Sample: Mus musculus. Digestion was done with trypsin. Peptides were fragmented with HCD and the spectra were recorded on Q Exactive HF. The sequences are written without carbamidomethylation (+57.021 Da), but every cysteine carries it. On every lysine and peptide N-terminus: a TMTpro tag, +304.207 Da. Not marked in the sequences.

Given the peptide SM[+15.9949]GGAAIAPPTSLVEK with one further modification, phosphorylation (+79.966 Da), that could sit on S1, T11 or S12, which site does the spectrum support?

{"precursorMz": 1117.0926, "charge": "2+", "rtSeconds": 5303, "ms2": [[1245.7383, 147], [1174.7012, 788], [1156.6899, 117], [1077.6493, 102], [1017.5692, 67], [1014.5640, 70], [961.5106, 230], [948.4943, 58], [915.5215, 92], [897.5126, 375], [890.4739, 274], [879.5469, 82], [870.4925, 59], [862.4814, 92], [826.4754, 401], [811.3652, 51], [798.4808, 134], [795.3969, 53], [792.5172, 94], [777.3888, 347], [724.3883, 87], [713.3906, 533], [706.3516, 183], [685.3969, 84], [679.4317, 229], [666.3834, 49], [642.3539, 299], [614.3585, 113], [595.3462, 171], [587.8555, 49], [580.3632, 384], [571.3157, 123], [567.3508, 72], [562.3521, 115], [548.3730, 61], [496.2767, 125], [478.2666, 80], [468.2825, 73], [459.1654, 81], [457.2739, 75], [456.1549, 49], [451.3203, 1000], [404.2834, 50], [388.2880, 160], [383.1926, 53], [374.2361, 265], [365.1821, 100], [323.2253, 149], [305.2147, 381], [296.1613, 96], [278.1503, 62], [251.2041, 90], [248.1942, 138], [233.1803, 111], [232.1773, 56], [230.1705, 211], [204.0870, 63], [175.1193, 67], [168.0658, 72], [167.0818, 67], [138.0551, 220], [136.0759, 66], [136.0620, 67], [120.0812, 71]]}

S1 accounts for y7 at 1077.6493, y8 at 1174.7012 and y9 at 1245.7383, which T11 cannot do. What is seen for y7 at 1077.6493, y8 at 1174.7012 and y9 at 1245.7383 fits S1 and does not fit S12. Modification site S1, peptide S[+79.9663]M[+15.9949]GGAAIAPPTSLVEK.

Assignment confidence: 0.99
Matched peaks: 278.1503: internal-PPT-H2O; 296.1613: internal-PPT; 305.2147: intact tag; 383.1926: internal-PPTS; 451.3203: y1; 496.2767: internal-PPTSL; 562.3521: y2-H2O; 580.3632: y2; 587.8555: y8(2+); 595.3462: internal-PPTSLV; 679.4317: y3; 706.3516: b5-H3PO4; 777.3888: b6-H3PO4; 792.5172: y4; 811.3652: b6-CH4SO; 879.5469: y5; 890.4739: b7-H3PO4; 961.5106: b8-H3PO4; 1077.6493: y7; 1156.6899: y8-H2O; 1174.7012: y8; 1245.7383: y9